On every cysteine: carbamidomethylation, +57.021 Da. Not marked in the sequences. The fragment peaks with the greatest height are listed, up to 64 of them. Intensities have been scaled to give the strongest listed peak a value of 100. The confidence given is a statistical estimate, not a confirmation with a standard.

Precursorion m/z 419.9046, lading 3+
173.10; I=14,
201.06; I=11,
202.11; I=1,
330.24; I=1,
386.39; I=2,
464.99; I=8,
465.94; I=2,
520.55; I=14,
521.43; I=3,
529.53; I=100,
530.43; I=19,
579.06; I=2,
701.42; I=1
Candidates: {"TVEVKPGMK[Acetyl]AR": "high, 85%", "TVEVK[Acetyl]PGMKAR": "very low, 5%"}
The doubt is over which residue is modified.
Elemental formula: C54H96N16O16S | Precursor error: +0.7 ppm | Matched intensity: 84% | Bonds covered: 3 of 10 | Protein match: Histone acetyltransferase p300 (EP300, Q09472) | Location: 1332-1342 | Measured neutral mass: 1256.692 Da | Residues the ladder does not order: T1-V2, V4-K5, P6-R11
What each peak is, assuming the first:
* 173.10 = a2
* 201.06 = b2
* 330.24 = b3
* 464.99 = y8^2+
* 520.55 = y9-H2O^2+
* 529.53 = y9^2+
* 701.42 = y6

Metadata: The digest was prepared with trypsin. The instrument was LTQ Orbitrap Elite, and the fragmentation method was CID. The fragment scans are low resolution (about ±0.5 m/z).